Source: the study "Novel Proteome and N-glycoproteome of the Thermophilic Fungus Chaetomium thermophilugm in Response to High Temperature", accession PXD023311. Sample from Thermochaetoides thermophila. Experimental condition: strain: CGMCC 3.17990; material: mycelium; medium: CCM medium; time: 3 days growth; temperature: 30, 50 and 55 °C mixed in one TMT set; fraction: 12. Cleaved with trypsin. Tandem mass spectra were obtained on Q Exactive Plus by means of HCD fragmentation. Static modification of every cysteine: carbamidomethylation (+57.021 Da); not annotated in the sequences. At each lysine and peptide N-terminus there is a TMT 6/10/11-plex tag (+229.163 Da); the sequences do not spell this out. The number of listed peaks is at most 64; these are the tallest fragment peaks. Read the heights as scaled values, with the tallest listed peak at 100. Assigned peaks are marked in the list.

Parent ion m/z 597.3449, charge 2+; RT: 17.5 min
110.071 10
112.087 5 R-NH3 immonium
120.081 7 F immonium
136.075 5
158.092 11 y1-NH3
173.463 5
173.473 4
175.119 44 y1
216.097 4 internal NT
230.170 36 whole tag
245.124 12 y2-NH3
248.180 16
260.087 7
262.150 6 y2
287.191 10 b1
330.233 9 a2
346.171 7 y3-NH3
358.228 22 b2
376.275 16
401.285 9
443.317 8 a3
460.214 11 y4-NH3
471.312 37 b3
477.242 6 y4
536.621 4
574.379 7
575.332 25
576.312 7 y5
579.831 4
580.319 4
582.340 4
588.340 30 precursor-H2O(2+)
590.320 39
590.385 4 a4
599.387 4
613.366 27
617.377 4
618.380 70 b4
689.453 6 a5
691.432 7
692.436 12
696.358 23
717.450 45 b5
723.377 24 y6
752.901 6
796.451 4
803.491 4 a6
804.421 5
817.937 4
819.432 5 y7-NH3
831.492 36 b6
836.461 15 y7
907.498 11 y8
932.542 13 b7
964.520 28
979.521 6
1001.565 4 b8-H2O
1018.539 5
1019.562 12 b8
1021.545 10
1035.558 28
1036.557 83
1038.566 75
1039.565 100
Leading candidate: GAIFVNTSR (99%)
Modifications: only the fixed ones | Elemental formula: C50[13C]4H89N14[15N]O15 | Precursor error: -1.2 ppm | Bonds covered: 8 of 8 | Organism: Chaetomium thermophilum | Order not shown by the fragments: none